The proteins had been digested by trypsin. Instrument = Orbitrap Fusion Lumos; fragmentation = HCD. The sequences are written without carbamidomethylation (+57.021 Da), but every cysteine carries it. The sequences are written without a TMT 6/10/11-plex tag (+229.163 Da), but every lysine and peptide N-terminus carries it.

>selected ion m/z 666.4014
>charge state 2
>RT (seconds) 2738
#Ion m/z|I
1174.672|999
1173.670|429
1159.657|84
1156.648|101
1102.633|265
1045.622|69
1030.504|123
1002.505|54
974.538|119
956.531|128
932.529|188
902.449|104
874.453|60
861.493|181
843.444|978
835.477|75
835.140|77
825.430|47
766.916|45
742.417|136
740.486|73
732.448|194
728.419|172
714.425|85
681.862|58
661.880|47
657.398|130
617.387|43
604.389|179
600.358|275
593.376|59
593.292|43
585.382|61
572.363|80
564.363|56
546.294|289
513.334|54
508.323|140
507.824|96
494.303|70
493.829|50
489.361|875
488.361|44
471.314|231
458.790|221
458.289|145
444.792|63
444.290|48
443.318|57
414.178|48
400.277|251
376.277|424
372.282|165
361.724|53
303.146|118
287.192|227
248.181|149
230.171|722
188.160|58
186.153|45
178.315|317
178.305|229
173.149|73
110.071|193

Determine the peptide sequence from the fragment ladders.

Precursor neutral mass is 1330.788 Da (m/z 666.4014, charge state 2+).

For the y series, read from the C-terminus and start from water plus a proton (19.018):
y1 376.277: +357.259 = K(+229.16)
y2 489.361: +113.084 = L/I
y3 604.389: +115.028 = D
y4 732.448: +128.059 = Q
y5 861.493: +129.045 = E
y6 932.529: +71.036 = A
y7 1045.622: +113.093 = L/I
From the final y ion to the whole peptide (MH+): 286.17 = G with the terminal +229.16

b ladder, read from the N-terminal end, beginning with a proton (1.007):
b1 287.192: +286.185 = G with the terminal +229.16
b2 400.277: +113.085 = L/I
b3 471.314: +71.037 = A
b4 600.358: +129.044 = E
b5 728.419: +128.061 = Q
b6 843.444: +115.025 = D
b7 956.531: +113.087 = L/I
Difference between MH+ less water and the last b ion: 357.25 = K(+229.16)

It matches GLAEQDLK, which is 1330.786 Da by calculation. The steps do not tell L from I, so the letters chosen there are not shown by the ladders.

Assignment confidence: secure
Interpreted peaks: 376.28 (y1) | 489.36 (y2) | 604.39 (y3) | 732.45 (y4) | 861.49 (y5) | 932.53 (y6) | 1045.62 (y7) | 287.19 (b1) | 400.28 (b2) | 471.31 (b3) | 600.36 (b4) | 728.42 (b5) | 843.44 (b6) | 956.53 (b7) | 825.43 (b6-H2O) | 372.28 (a2) | 443.32 (a3) | 572.36 (a4) | 657.40 (precursor-H2O 2+) | 230.17 (intact tag)